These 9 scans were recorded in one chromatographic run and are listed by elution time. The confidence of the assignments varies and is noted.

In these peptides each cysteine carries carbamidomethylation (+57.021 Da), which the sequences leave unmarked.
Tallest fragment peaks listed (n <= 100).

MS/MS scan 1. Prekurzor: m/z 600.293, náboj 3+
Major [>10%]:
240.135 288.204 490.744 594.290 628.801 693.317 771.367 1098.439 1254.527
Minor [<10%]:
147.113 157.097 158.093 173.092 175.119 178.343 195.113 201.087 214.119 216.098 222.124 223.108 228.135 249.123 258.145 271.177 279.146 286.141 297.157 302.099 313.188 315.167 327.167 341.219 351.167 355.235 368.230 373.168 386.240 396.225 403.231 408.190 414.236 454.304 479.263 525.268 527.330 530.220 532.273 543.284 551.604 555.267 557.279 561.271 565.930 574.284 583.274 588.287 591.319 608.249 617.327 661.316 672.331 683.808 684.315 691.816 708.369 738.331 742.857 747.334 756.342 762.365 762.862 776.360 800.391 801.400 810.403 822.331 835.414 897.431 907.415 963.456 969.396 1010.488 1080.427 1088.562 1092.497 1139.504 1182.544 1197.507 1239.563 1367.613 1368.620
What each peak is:
175.119	y1
288.204	y2
403.231	y3
532.273	y4
661.316	y5
490.744	y7++
555.267	y8++
628.801	y9++
693.317	y10++
742.857	y11++
771.367	y12++
835.414	y13++
557.279	y13+++
258.145	b2
315.167	b3
414.236	b4
543.284	b5
756.342	b12++
158.093	y1-NH3
271.177	y2-NH3
800.391	y6-NH3
963.456	y7-NH3
1092.497	y8-NH3
1239.563	y9-NH3
1368.620	y10-NH3
684.315	y10-H2O++
762.365	y12-H2O++
240.135	b2-H2O
297.157	b3-H2O
396.225	b4-H2O
525.268	b5-H2O
672.331	b6-H2O
561.271	b9-NH3++
747.334	b12-H2O++
386.240	a4
594.290	precursor-H2O+++
157.097	int. GV
286.141	int. GVE
530.220	int. REED
762.862	y12-H2O++ 13C
Leading candidate: EKGVEFEYREEDLR
Confidence: 0.99
Modifications: none
Chemical formula: C78H119N21O28
Theoretical neutral mass: 1797.8533 Da
Protein's organism: Arabidopsis thaliana
Measured neutral mass: 1797.857 Da
Residues whose order the peaks leave open: Y8-R9

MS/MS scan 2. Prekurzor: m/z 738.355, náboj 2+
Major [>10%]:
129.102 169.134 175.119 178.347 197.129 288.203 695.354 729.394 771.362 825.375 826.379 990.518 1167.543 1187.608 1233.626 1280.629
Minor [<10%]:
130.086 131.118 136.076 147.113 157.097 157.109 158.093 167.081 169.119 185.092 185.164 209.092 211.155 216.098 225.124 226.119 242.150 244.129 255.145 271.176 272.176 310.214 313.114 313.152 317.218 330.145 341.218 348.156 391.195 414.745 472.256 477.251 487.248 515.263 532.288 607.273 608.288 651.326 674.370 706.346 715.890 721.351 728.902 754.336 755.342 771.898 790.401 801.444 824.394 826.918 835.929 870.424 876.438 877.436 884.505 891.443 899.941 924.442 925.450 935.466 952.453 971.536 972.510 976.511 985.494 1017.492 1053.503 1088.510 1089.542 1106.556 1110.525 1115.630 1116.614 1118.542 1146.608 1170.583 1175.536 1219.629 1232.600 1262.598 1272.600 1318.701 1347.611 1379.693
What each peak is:
147.113	y1
317.218	y3
477.251	y4
608.288	y5
771.362	y6
870.424	y7
1017.492	y8
1118.542	y9
1232.600	y10
1347.611	y11
244.129	b2
129.102	y1-H2O
130.086	y1-NH3
754.336	y6-NH3
226.119	b2-H2O
136.076	immonium Y
Leading candidate: KDNTFVYMCGLK
Confidence: 0.90
Modifications: only the fixed ones
Chemical formula: C65H102N16O19S2
Theoretical neutral mass: 1474.6949 Da
Measured neutral mass: 1474.695 Da
Residues whose order the peaks leave open: G10-L11
Probably mixed in: RVIMSSPLSTDLR, charge 2, m/z 737.91; its peaks: y1 175.119, y2 288.203, b6 674.370, y7 801.444, b8 884.505, b9 971.536, y10 1106.556, b11 1187.608, y12 1318.701

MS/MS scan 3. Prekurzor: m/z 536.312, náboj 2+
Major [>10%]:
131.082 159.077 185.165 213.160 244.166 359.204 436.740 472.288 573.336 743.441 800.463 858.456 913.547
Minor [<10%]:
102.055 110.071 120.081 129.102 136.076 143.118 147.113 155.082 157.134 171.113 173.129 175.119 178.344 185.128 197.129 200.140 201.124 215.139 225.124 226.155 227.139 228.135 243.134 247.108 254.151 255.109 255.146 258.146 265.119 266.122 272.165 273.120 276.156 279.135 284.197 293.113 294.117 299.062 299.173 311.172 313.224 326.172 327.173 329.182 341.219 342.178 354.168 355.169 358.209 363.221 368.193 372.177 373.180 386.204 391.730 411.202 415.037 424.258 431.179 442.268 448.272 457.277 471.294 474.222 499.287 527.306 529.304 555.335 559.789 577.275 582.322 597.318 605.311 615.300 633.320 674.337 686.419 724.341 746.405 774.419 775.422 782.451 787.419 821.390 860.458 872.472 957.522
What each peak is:
175.119	y1
359.204	y3
472.288	y4
573.336	y5
686.419	y6
743.441	y7
913.547	y9
457.277	y9++
159.077	b2
329.182	b4
386.204	b5
499.287	b6
255.146	y2-NH3
342.178	y3-NH3
363.221	y7-H2O++
391.730	y8-H2O++
448.272	y9-H2O++
254.151	b3-H2O
311.172	b4-H2O
368.193	b5-H2O
582.322	b7-H2O
131.082	a2
244.166	a3
358.209	a5
471.294	a6
527.306	precursor-H2O++
143.118	int. IG-CO
157.134	int. AI-CO
171.113	int. IG
173.129	int. LS-CO
185.128	int. AI
197.129	int. LT-H2O
201.124	int. LS
215.139	int. LT
228.135	int. IGG
299.173	int. AIGG
341.219	int. IGGL
Leading candidate: SAIGGLTLSPR
Confidence: 0.99
Modifications: none
Chemical formula: C46H82N14O15
Theoretical neutral mass: 1070.6084 Da
Measured neutral mass: 1070.609 Da
Residues whose order the peaks leave open: S1-A2, I3-G4, S9-P10
Probably mixed in: IVAISLDDPK, charge 2, m/z 535.81; its peaks: y1 147.113, b2 213.160, b3 284.197, y4 474.222, y6 674.337, y7 787.419, y8 858.456, y9 957.522

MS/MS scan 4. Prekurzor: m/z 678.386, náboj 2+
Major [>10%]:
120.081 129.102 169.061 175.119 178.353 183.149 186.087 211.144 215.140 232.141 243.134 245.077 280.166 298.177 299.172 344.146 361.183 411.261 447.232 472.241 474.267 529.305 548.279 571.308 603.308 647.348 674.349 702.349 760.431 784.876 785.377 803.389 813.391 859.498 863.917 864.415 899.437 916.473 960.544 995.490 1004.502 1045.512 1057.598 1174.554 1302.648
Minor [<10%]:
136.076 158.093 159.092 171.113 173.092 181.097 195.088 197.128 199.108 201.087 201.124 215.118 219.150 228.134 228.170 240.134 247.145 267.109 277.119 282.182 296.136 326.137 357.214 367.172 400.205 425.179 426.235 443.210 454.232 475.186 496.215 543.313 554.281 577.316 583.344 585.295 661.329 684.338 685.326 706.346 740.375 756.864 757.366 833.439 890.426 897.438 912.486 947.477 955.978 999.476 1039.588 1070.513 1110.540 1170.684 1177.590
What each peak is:
175.119	y1
232.141	y2
447.232	y5
548.279	y6
647.348	y7
760.431	y8
859.498	y9
960.544	y10
1057.598	y11
529.305	y11++
1170.684	y12
186.087	b2
299.172	b3
1039.588	y11-H2O
169.061	b2-NH3
158.093	a2
280.166	int. PTV-H2O
298.177	int. PTV
411.261	int. LPTV
426.235	int. NLPT
Leading candidate: ANLPTVLVTGASGR
Confidence: 0.99
Modifications: none
Chemical formula: C58H102N18O19
Theoretical neutral mass: 1354.7569 Da
Measured neutral mass: 1354.757 Da
Residues whose order the peaks leave open: A1-N2, G10-S12

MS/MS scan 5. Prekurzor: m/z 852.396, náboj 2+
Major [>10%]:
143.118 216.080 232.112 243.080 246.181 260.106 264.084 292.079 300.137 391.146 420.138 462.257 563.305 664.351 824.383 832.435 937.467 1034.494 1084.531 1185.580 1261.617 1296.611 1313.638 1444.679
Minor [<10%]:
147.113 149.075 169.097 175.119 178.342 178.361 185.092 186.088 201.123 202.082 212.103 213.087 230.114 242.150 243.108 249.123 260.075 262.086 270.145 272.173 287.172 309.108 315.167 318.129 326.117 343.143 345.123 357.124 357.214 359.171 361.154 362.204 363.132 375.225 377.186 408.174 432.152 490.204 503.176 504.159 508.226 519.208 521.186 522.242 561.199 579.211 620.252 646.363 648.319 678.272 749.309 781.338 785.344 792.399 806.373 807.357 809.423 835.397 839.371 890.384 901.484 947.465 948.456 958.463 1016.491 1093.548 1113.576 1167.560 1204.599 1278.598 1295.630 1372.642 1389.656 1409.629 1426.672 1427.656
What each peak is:
147.113	y1
246.181	y2
375.225	y3
462.257	y4
563.305	y5
664.351	y6
824.383	y7
937.467	y8
1084.531	y9
1185.580	y10
1313.638	y11
1444.679	y12
260.106	b2
391.146	b3
519.208	b4
620.252	b5
357.214	y3-H2O
806.373	y7-H2O
807.357	y7-NH3
1167.560	y10-H2O
1295.630	y11-H2O
1296.611	y11-NH3
648.319	y11-H2O++
1426.672	y12-H2O
1427.656	y12-NH3
749.309	b6-H2O
232.112	a2
212.103	int. QT-H2O
230.114	int. QT
249.123	int. TF
262.086	int. CT
264.084	int. CM-CO
292.079	int. CM
318.129	int. TSE
343.143	int. MQT-H2O
345.123	int. CTT-H2O
361.154	int. MQT
362.204	int. TFI
363.132	int. CTT
420.138	int. CMQ
508.226	int. MQTF
521.186	int. CMQT
522.242	int. TFIC
Leading candidate: VCMQTFICTTSEVK
Confidence: 0.99
Modifications: only the fixed ones
Chemical formula: C71H118N18O24S3
Theoretical neutral mass: 1702.7729 Da
Protein's organism: Arabidopsis thaliana
Measured neutral mass: 1702.777 Da
Residues whose order the peaks leave open: V1-C2

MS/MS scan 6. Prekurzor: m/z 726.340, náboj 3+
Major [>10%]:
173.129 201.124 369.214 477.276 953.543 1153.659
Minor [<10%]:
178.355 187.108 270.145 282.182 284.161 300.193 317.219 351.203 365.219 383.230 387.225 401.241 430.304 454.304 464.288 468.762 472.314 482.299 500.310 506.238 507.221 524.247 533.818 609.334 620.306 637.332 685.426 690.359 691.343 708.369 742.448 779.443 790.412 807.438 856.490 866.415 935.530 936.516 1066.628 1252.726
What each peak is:
609.334	y5
866.415	y7
201.124	y2-NH3
Leading candidate: YTYAHGGLATFEPCYDLAK
Confidence: 0.60
Measured neutral mass: 2175.998 Da
Probably mixed in: TVVSIPNGPSALAVK, charge 2, m/z 726.93; its peaks: b3 300.193, y3 317.219, b4 387.225, y4 430.304, b5 500.310, y7 685.426, y8 742.448, y9 856.490, y10 953.543, y11 1066.628, y12 1153.659, y13 1252.726

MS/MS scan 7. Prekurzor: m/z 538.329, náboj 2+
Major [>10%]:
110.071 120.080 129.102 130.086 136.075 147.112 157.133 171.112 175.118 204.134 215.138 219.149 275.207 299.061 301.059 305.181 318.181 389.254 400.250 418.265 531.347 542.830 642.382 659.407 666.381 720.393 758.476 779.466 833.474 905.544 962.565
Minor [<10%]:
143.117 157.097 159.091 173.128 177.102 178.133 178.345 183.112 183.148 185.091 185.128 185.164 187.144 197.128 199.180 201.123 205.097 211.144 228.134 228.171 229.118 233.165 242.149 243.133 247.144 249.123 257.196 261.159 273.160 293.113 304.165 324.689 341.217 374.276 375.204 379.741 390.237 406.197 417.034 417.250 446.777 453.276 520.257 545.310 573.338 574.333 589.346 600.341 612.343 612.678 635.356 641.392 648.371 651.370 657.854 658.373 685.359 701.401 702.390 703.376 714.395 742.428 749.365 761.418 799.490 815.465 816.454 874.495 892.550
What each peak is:
147.112	y1
204.134	y2
305.181	y3
418.265	y4
531.347	y5
659.407	y6
758.476	y7
379.741	y7++
905.544	y8
453.276	y8++
962.565	y9
171.112	b2
318.181	b3
417.250	b4
545.310	b5
129.102	y1-H2O
130.086	y1-NH3
400.250	y4-H2O
641.392	y6-H2O
642.382	y6-NH3
143.117	a2
389.254	a4
177.102	int. GF-CO
187.144	int. LT-CO
197.128	int. LT-H2O
205.097	int. GF
215.138	int. LT
219.149	int. FV-CO
228.134	int. VQ
242.149	int. QI
247.144	int. FV
304.165	int. GFV
341.217	int. VQI
375.204	int. FVQ
120.080	immonium F
Leading candidate: LGFVQILTGK
Confidence: 0.99
Modifications: none
Chemical formula: C51H86N12O13
Theoretical neutral mass: 1074.6437 Da
Measured neutral mass: 1074.643 Da
Residues whose order the peaks leave open: none

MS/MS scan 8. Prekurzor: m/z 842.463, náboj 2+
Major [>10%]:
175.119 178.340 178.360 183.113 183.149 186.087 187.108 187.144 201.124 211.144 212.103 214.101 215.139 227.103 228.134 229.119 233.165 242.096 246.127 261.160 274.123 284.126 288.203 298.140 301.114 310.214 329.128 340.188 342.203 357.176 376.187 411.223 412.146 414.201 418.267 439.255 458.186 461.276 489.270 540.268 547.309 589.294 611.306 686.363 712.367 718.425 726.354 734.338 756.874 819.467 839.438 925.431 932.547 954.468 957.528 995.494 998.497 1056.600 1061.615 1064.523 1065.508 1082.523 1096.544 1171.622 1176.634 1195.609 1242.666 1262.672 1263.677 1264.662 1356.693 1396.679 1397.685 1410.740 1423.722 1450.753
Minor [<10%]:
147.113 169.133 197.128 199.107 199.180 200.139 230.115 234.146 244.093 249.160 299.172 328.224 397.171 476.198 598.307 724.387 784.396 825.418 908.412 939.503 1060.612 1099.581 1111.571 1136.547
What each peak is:
147.113	y1
234.146	y2
418.267	y4
547.309	y5
957.528	y9
1056.600	y10
1171.622	y11
1242.666	y12
1356.693	y13
215.139	b2
328.224	b3
197.128	b2-H2O
310.214	b3-H2O
611.306	b6-NH3
187.144	a2
Leading candidate: TILNADVPEAIEAISK
Confidence: 0.99
Modifications: none
Chemical formula: C74H126N18O26
Theoretical neutral mass: 1682.9091 Da
Measured neutral mass: 1682.911 Da
Residues whose order the peaks leave open: T1-I2, P8-I11, A13-I14

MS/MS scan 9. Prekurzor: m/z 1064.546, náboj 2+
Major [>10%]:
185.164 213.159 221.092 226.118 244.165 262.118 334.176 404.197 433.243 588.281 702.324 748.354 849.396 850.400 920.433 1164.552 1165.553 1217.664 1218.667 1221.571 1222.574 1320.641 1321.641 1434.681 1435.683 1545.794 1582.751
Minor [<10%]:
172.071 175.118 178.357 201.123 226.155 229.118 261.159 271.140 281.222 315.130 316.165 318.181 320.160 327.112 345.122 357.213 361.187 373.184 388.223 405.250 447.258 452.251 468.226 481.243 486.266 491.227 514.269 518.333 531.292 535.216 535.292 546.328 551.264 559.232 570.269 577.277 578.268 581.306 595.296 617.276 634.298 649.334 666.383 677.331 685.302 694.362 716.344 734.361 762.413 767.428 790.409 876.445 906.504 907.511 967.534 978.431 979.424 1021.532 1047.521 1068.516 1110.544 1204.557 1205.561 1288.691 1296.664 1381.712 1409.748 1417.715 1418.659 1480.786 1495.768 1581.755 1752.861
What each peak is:
244.165	y2
404.197	y3
491.227	y4
588.281	y5
702.324	y6
849.396	y7
920.433	y8
1164.552	y10
1221.571	y11
1320.641	y12
1434.681	y13
1581.755	y14
213.159	b2
433.243	b4
546.328	b5
906.504	b8
226.155	y2-H2O
570.269	y5-H2O
685.302	y6-NH3
1204.557	y11-NH3
790.409	b7-NH3
185.164	a2
405.250	a4
518.333	a5
271.140	int. NVG
316.165	int. PFA
318.181	int. GLF
320.160	int. VYG
327.112	int. PSC-H2O
334.176	int. YGL
345.122	int. PSC
361.187	int. FNV
373.184	int. GPFA
481.243	int. YGLF
577.277	int. PFAFN
850.400	y7 13C
907.511	b8 13C
1165.553	y10 13C
1205.561	y11-NH3 13C
1222.574	y11 13C
1321.641	y12 13C
1435.683	y13 13C
1582.751	y14 13C
Leading candidate: LVYGLFNVGPFAFNPSCPK via the M+1 peak
Confidence: 0.90
Modifications: only the fixed ones
Chemical formula: C102H147N23O25S
Theoretical neutral mass: 2126.0659 Da
Measured neutral mass: 2127.077 Da (M+1 peak)
Residues whose order the peaks leave open: L1-V2, Y3-G4, P10-F11, P18-K19

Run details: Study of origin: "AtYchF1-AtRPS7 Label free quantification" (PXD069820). Source species: Arabidopsis thaliana. Cleavage enzyme: trypsin. The spectra come from Orbitrap Fusion Lumos, and fragmentation was by HCD.